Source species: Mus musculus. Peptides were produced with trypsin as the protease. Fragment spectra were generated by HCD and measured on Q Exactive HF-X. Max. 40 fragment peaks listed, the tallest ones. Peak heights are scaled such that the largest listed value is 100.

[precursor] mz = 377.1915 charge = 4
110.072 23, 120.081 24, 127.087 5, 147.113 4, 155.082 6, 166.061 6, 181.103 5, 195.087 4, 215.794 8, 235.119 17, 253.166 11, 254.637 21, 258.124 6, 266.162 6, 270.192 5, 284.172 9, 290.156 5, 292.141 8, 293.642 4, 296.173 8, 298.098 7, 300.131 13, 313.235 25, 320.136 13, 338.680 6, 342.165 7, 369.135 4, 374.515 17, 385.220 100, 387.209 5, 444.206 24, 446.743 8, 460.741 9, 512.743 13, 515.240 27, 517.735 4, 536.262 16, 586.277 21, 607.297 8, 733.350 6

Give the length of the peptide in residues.
It has 13 residues.

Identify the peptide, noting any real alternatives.
IRDPHGPFAAC(cam)HK 99%

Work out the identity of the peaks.
| m/z | ion |
|---|---|
| 110.07 | Imm-H |
| 120.08 | Imm-F |
| 127.09 | b2-NH3 2+ |
| 147.11 | y1 |
| 155.08 | int(GP) |
| 195.09 | int(HG) |
| 235.12 | int(PH) |
| 253.17 | b2-NH3 |
| 258.12 | y4 2+ |
| 266.16 | y2-H2O |
| 270.19 | b2 |
| 284.17 | y2 |
| 292.14 | int(PHG) |
| 293.64 | y5 2+ |
| 298.10 | int(C(cam)H) |
| 338.68 | b6 2+ |
| 342.17 | y9 3+ |
| 369.14 | int(AC(cam)H) |
| 374.52 | y10 3+ |
| 385.22 | b3 |
| 387.21 | b7 2+ |
| 444.21 | y3 |
| 460.74 | b8 2+ |
| 512.74 | y9 2+ |
| 515.24 | y4 |
| 536.26 | int(PHGPF) |
| 586.28 | y5 |
| 607.30 | int(PHGPFA) |
| 733.35 | y6 |

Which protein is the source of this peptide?
Mucin-2 (Fcgbp, E9Q9C6), residues 2231 to 2243.

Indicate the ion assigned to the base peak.
The peak at m/z 385.220 is b3: the first 3 residues (IRD), charge 1+.